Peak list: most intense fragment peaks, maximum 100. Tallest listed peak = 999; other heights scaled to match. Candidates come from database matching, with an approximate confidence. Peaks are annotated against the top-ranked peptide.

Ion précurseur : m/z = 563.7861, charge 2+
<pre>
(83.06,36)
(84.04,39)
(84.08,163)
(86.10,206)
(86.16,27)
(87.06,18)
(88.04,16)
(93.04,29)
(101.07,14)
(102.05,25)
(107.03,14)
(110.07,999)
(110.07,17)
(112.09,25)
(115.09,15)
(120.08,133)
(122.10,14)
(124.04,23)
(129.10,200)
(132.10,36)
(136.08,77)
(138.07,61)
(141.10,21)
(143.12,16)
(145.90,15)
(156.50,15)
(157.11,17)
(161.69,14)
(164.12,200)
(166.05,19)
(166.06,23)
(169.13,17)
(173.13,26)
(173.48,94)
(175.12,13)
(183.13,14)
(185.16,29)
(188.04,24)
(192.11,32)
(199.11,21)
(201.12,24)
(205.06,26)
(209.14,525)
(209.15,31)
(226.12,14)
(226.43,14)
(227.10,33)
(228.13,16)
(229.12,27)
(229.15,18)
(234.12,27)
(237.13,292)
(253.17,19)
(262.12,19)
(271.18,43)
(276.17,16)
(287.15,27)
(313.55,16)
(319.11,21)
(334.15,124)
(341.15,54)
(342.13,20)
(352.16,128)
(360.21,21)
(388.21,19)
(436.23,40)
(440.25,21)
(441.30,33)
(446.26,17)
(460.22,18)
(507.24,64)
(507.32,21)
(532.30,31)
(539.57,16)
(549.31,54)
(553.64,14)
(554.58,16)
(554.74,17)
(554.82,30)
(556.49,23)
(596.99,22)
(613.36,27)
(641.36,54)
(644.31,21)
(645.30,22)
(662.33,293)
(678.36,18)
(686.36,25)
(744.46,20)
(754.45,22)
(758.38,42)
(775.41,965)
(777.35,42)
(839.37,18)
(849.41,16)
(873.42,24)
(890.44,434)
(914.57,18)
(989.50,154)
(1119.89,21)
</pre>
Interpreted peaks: 132.10 is y1 +L | 549.31 is y4 +NFR | 678.36 is y5 +E | 775.41 is y6 +P | 388.21 is y6²⁺ | 890.44 is y7 +D | 989.50 is y8 +V | 237.13 is b2 +HV | 352.16 is b3 +D | 839.37 is b7 | 271.18 is y2-NH3 | 758.38 is y6-NH3 | 873.42 is y7-NH3 | 334.15 is b3-H2O | 209.14 is a2 | 199.11 is int(PE-CO) | 227.10 is int(PE) | 234.12 is int(NF-CO) | 262.12 is int(NF) | 341.15 is int(PEN) | 342.13 is int(DPE) | 644.31 is int(PENFR) | 84.04 is E-H2O immonium | 86.10 is L/I immonium | 87.06 is N immonium | 88.04 is D immonium | 102.05 is E immonium | 110.07 is H immonium | 112.09 is R-NH3 immonium | 120.08 is F immonium
Potential peptides:
  HVDPENFRL - 0.99
PTMs: none; Elemental formula: C50H75N15O15; Calculated mass: 1125.5567 Da; Matched intensity: 64%; Bonds covered: 7 of 8; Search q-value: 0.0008; Neutral mass: 1125.558 Da

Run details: Biological source: Homo sapiens. The spectra come from peptides that were not subjected to protease digestion. Instrument: Orbitrap Fusion, HCD.